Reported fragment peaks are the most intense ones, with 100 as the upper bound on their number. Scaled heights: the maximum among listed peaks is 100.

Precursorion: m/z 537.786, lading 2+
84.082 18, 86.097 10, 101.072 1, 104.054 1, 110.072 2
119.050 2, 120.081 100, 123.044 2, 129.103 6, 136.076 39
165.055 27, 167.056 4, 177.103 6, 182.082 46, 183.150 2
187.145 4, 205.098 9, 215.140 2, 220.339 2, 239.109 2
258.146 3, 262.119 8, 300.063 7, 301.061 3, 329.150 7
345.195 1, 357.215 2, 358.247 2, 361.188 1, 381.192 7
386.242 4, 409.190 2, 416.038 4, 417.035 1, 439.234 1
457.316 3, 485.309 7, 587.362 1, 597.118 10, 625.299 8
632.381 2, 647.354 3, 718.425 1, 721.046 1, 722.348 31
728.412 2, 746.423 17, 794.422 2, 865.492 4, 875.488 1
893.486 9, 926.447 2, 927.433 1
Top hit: KSAVVFGGFY - confident, 99%
Modified residues: none
Elemental formula: C53H75N11O13
Monoisotopic mass: 1073.5546 Da
Protein match: Metal cation symporter ZIP14 (SLC39A14, Q15043)
Taxon: Homo sapiens
Measured neutral mass: 1073.557 Da
Ions assigned:
immonium F: 120.081
y1: 182.082
immonium Y: 136.076
immonium K-NH3: 84.082
b8: 746.423
int. FG: 205.098
b9: 893.486
int. FGG: 262.119
y2: 329.150
b5: 485.309
int. FG-CO: 177.103
b4: 386.242
a9: 865.492
a5: 457.316
int. SAV: 258.146
b6: 632.381
int. FGGF: 409.190
b8-H2O: 728.412
int. SAVV: 357.215
a4: 358.247
a8: 718.425
int. VFGG: 361.188
b9-H2O: 875.488

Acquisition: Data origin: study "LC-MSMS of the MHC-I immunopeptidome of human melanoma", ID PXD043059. The sample was prepared from Homo sapiens. Experimental condition: extract: MHC class I immunoprecipitated peptides. Sample preparation did not include digestion with a protease. Data were collected on orbitrap.